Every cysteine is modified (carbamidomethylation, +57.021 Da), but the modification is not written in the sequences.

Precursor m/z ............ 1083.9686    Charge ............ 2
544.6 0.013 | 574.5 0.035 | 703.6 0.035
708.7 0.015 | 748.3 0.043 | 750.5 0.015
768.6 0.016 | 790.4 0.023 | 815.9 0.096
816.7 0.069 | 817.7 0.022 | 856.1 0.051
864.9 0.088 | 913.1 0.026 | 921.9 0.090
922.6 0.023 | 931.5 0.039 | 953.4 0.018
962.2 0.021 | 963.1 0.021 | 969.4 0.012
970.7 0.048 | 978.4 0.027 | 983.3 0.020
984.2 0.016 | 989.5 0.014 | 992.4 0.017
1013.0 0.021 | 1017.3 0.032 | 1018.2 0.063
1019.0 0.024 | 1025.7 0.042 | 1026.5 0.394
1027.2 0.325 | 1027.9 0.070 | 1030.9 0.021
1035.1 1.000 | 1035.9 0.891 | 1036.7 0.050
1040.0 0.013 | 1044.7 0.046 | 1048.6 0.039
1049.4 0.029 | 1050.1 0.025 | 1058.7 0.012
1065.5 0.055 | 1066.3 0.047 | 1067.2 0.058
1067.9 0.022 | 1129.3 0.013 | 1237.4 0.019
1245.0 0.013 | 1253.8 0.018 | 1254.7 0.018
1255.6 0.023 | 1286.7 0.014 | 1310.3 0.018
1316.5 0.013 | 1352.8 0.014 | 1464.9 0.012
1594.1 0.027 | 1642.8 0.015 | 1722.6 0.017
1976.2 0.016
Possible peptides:
- NLPDTNEERS[+79.9663]DIEENGVR (0.80)
- NLPDT[+79.9663]NEERSDIEENGVR (0.20)
Same sequence; the site is what is uncertain.
Neutral mass: 2165.923 Da
Peak annotations (top candidate): 1035.1 = precursor-H3PO4 2+; 1027.2 = y17 2+; 921.9 = y16-H3PO4 2+ or y15 2+; 1018.2 = y17-H2O 2+; 970.7 = y16 2+; 931.5 = y8; 574.5 = y5; 703.6 = y6; 978.4 = y17-H3PO4 2+; 1594.1 = b13; 913.1 = y15-H2O 2+; 1253.8 = b11-H3PO4

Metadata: Sample origin: Arabidopsis thaliana. Seedlings grown in liquid culture 10 d with 14N or 15N nitrogen; mixed 1:1 (treated/control); soluble proteins methanol/chloroform precipitated, trypsin digested, SCX fractionated, TiO2 phosphopeptide enrichment, LC-MS/MS on LTQ Orbitrap. Recorded on LTQ Orbitrap. Low-resolution MS/MS; allow 0.5 m/z on fragment masses.